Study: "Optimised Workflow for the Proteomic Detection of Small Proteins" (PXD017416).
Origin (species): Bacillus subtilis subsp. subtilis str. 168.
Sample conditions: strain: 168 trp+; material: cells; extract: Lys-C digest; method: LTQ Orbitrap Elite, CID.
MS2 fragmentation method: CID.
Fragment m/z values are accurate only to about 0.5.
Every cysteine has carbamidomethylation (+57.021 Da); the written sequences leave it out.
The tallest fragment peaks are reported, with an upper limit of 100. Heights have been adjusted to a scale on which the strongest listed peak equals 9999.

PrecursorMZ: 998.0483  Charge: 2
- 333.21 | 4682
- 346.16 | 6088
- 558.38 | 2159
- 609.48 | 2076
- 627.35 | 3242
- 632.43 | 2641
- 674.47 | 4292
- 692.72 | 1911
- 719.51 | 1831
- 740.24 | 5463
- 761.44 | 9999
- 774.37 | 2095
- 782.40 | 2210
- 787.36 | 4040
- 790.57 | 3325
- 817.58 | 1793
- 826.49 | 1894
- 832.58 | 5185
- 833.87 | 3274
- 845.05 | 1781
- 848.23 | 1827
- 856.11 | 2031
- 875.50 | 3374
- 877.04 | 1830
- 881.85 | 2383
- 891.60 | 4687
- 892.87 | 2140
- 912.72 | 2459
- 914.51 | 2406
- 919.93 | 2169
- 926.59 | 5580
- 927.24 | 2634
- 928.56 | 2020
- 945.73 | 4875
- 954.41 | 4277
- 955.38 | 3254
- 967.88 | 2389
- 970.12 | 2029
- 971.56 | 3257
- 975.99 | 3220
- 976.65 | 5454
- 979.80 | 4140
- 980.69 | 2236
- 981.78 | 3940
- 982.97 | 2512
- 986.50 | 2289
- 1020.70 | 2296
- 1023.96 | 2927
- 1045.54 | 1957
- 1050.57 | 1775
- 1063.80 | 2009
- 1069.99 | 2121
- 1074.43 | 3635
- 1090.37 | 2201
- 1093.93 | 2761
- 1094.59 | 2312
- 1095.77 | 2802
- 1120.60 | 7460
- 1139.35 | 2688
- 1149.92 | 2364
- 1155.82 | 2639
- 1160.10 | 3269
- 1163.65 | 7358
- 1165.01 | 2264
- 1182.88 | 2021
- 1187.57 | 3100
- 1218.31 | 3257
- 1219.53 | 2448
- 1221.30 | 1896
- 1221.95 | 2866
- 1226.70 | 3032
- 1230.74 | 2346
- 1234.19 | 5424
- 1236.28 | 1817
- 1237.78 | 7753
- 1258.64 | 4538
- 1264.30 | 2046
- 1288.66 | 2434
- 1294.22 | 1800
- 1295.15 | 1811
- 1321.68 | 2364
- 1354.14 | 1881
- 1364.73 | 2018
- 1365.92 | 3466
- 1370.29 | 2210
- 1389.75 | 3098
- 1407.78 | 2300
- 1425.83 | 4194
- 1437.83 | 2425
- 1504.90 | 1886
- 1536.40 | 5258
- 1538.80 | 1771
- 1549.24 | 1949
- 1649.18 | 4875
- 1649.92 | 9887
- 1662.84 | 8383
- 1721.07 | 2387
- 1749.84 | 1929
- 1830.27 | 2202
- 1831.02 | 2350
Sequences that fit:
1. [+43.0058]-VSVIGAGFTGATTAFLIAQK (prob. 0.90)
Modified residues: carbamylation on the N-terminus
Chemical formula: C91H147N23O27
Calculated mass: 1994.0837 Da
Mass error: -0.8 ppm
Matched intensity: 23%
Bonds covered: 12 of 19
Taxon: Bacillus subtilis
Residues the ladder does not order: S2-V3, I4-A6, A11-T12, F15-I17, Q19-K20
Annotation:
y3 346.16
y6 719.51
y7 790.57
y8 891.60
y10 1063.80
y11 1120.60
y14 1425.83
y17 2+ 833.87
y19 2+ 927.24
b7 627.35
b8 774.37
b9 875.50
b17 1649.92
b18 1721.07
y10-H2O 1045.54
y14-H2O 1407.78
b7-H2O 609.48
b10-H2O 914.51
b13-H2O 1187.57
b14-H2O 1258.64